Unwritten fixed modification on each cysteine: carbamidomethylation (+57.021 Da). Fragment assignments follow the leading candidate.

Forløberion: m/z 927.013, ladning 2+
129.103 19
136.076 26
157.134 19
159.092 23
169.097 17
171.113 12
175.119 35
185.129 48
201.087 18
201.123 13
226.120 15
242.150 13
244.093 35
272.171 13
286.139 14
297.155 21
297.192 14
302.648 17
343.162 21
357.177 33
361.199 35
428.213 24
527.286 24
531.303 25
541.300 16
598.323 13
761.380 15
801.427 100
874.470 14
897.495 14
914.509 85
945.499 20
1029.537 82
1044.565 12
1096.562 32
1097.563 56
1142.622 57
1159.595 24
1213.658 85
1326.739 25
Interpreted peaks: y1 +R 175.119, y2 +W 361.199, y6 801.427, y7 +I 914.509, y8 +D 1029.537, y9 +I 1142.622, y10 +A 1213.658, y11 +L 1326.739, b2 +IA 185.129, b5 +VDQ 527.286, y10-H2O^2 598.323, a2 157.134, int AV 171.113, int QL 242.150, int DQ 244.093, int AVD 286.139, int VDQ 343.162, int DQL 357.177, int DQLA 428.213, imm W 159.092
Putative IDs: {"IAVDQLAIDIPLTEWR": "99%"}
Molecular formula: C85H137N21O25 | Matched intensity: 66% | Protein match: Microtubule actin cross linking factor 1 (EmuJ_000471500, A0A068Y5P3) | Precursor neutral mass: 1852.011 Da | Order not fixed by the main ion series: I1-A2, V3-Q5, P11-E14

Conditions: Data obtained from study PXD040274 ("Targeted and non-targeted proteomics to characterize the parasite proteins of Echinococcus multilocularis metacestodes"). Sample species: Echinococcus multilocularis. Sample conditions: material: metacestode vesicle tissue; method: nanoLC C18, Q Exactive, data-dependent label-free. The digestion used trypsin. Tandem mass spectra were obtained by HCD.